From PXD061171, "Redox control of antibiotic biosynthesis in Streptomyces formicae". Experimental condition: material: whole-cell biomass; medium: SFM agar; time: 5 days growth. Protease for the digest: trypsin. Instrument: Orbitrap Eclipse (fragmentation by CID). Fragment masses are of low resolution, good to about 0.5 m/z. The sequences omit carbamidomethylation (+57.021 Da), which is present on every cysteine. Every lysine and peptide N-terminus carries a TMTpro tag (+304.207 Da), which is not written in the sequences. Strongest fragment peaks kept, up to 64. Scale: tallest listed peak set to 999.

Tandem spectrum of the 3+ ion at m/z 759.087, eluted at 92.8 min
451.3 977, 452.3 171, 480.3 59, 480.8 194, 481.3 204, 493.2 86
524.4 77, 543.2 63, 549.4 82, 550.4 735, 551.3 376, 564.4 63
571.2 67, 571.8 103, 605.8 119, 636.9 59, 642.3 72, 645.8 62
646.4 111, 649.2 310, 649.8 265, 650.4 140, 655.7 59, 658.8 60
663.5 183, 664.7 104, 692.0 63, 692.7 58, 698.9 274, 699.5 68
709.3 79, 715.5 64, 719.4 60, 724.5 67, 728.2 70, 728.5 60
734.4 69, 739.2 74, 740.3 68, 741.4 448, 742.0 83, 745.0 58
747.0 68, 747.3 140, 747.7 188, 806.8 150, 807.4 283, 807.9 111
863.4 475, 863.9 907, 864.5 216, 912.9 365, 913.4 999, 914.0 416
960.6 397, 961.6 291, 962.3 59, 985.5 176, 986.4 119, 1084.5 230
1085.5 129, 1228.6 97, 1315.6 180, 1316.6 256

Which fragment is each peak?
451.3 -> y1 +K, 550.4 -> y2 +V, 663.5 -> y3 +L, 734.4 -> y4 +A, 960.6 -> y6 +PE, 480.8 -> y6++, 524.4 -> y7++ +S, 645.8 -> y10++ +VGS, 985.5 -> b6, 493.2 -> b6++, 1084.5 -> b7 +V, 571.8 -> b8++ +G, 1228.6 -> b9 +S, 1315.6 -> b10 +S, 806.8 -> b13++ +PEA, 863.9 -> b14++ +L, 913.4 -> b15++ +V, 636.9 -> y10-H2O++, 605.8 -> b9-H2O++, 649.2 -> b10-H2O++, 664.7 -> y3 iso1, 961.6 -> y6 iso1, 986.4 -> b6 iso1, 1085.5 -> b7 iso1

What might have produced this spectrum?
FDGFDVVGSSPEALVK
Confidence: 0.99

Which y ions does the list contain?
y1, y2, y3, y4, y6, y7 and y10.

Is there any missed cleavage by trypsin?
Missed cleavages: none.